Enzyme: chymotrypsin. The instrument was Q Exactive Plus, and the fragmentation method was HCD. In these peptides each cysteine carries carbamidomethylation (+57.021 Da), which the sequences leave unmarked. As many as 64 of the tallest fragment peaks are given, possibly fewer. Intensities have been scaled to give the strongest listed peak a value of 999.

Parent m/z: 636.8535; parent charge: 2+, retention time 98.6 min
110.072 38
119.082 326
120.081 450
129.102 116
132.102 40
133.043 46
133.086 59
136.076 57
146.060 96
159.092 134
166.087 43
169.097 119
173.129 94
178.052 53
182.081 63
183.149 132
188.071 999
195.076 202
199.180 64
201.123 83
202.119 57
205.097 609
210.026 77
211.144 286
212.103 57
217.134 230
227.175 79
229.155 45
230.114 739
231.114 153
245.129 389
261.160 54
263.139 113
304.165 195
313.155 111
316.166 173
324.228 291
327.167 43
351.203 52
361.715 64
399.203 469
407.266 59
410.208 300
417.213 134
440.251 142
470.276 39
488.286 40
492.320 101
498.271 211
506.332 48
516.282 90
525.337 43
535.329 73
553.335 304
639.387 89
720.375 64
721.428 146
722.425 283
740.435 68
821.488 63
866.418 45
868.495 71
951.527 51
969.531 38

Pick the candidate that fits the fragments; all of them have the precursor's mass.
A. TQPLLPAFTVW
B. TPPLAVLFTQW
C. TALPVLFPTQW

The answer is A. Matches (b and y ions) = 9 for A, 1 for B and 1 for C.

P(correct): 0.99
Peak identities:
120.081,imm(F)
159.092,imm(W)
202.119,a2
205.097,y1
212.103,b2-18
230.114,b2
304.165,y2
316.166,internal PAF
324.228,internal PLL
327.167,b3
417.213,internal PAFT
440.251,b4
492.320,internal PLLPA
516.282,internal PAFTV
525.337,a5
535.329,b5-18
553.335,b5
639.387,internal PLLPAF
720.375,y6
721.428,b7
868.495,b8
951.527,b9-18